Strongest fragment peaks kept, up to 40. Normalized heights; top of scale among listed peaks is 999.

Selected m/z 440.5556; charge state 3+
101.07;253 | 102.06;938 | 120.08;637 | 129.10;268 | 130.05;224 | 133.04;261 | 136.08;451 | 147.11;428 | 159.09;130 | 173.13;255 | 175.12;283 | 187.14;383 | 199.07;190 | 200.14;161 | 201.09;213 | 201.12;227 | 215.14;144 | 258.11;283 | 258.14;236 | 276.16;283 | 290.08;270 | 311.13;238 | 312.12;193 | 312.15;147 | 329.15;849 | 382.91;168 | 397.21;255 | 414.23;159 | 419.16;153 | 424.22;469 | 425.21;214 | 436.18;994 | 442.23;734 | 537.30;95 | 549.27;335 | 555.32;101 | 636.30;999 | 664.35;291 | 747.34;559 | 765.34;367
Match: QEALIESLC[+57.0215]EK (firm)
Modified residues: carbamidomethylation on C9 | Calculated monoisotopic mass: 1318.6439 Da | Intensity explained: 75% | Backbone bonds with an ion: 9 of 10 | Organism: Homo sapiens | Precursor neutral mass: 1318.645 Da
Assignments: 101.07: a1; 102.06: immonium E; 129.10: y1-H2O; 133.04: immonium C(cam); 147.11: y1; 173.13: int SL-CO; 201.09: int EA; 201.12: int SL; 258.11: b2; 258.14: y2-H2O; 276.16: y2; 290.08: int C[+57.0215]E; 311.13: b3-H2O; 312.12: b3-NH3; 329.15: b3; 414.23: a4; 419.16: y3-NH3; 424.22: b4-H2O; 425.21: b4-NH3; 436.18: y3; 442.23: b4; 537.30: b5-H2O; 549.27: y4; 555.32: b5; 636.30: y5; 747.34: y6-H2O; 765.34: y6

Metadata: Organism(s): Homo sapiens. Conditions of this sample: material: colorectal tissue, microdissected cells (FFPE); clinical group: normal mucosa. Protein cleavage by trypsin. MS2 fragmentation method: HCD.